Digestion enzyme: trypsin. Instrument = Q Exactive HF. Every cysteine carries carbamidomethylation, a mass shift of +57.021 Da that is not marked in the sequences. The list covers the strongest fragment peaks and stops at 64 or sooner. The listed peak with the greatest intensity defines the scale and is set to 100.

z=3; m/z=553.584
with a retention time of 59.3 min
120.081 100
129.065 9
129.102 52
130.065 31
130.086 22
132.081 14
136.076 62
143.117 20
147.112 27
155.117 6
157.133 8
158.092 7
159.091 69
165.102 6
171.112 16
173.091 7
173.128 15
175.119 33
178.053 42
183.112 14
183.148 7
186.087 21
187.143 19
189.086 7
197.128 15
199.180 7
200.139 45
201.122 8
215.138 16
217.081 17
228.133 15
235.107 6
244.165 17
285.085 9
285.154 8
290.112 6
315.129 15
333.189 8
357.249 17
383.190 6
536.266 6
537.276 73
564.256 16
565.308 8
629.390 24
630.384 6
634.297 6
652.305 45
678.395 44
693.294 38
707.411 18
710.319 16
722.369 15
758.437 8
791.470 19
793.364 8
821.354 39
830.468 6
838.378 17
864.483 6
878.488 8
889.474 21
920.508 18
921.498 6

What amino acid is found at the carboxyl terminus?
R, that is, arginine.

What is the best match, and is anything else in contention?
MREFEQWDGFTGR (confidence 99%)

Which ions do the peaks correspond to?
- 120.081: F immonium
- 158.092: y1-NH3
- 159.091: W immonium
- 175.119: y1
- 333.189: y3
- 537.276: y5
- 564.256: b4
- 634.297: y6-H2O
- 652.305: y6
- 693.294: b5
- 793.364: a6
- 821.354: b6
- 838.378: y7